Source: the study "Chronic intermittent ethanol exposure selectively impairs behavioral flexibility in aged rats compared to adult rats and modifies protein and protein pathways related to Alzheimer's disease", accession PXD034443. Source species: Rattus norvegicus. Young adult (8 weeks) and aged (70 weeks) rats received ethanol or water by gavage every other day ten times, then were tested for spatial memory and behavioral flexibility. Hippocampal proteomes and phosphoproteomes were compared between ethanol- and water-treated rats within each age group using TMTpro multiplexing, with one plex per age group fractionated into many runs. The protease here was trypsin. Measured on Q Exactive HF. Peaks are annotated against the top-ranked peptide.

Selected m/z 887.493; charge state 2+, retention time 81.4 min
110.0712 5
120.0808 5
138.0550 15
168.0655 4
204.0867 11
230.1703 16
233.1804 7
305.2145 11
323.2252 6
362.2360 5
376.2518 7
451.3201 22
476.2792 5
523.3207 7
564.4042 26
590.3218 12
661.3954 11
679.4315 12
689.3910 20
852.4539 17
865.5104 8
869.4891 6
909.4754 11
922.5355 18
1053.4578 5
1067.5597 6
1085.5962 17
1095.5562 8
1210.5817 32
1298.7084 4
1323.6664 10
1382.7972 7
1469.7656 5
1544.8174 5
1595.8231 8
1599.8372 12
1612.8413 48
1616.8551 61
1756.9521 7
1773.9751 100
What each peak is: 451.3201 (y1) | 564.4042 (y2) | 679.4315 (y3) | 865.5104 (y4) | 922.5355 (y5) | 1085.5962 (y6) | 1298.7084 (y9) | 362.2360 (b1) | 476.2792 (b2) | 590.3218 (b4) | 689.3910 (b5) | 852.4539 (b6) | 909.4754 (b7) | 1095.5562 (b8) | 1210.5817 (b9) | 1323.6664 (b10) | 661.3954 (a5) | 1067.5597 (a8) | 1773.9751 (precursor) | 305.2145 (cleaved tag)
Top candidate: [TMTpro]-GNGGVYGWDLK[TMTpro], probability 99%
Calculated monoisotopic mass: 1772.9707 Da | Neutral mass: 1772.971 Da